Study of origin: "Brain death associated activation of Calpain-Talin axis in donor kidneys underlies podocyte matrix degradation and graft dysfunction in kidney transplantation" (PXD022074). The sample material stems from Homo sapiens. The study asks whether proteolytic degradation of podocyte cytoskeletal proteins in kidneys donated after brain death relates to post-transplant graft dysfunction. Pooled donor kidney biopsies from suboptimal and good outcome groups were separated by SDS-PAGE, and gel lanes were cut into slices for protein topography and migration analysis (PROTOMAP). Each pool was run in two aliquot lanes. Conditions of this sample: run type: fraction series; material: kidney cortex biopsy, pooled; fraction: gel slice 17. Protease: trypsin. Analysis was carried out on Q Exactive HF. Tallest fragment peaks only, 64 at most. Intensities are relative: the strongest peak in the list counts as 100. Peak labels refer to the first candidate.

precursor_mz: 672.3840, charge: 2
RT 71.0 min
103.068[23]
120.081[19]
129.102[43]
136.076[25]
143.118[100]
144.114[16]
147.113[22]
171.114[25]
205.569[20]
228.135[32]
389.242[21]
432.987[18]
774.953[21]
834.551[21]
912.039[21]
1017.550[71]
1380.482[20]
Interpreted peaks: 147.113 y1 | 389.242 y3 | 1017.550 y8 | 171.114 b2 | 228.135 b3 | 129.102 y1-H2O | 143.118 a2
Top hit: GLGVDLLWTLEK
Assignment confidence: 0.90
Modifications: none
Chemical formula: C63H102N14O18
Calculated monoisotopic mass: 1342.7497 Da
Bond coverage: 5 of 11
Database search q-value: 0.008
Taxon: Homo sapiens
Neutral mass: 1342.753 Da
Stretches of unproven order: G1-L2, D5-T9, L10-E11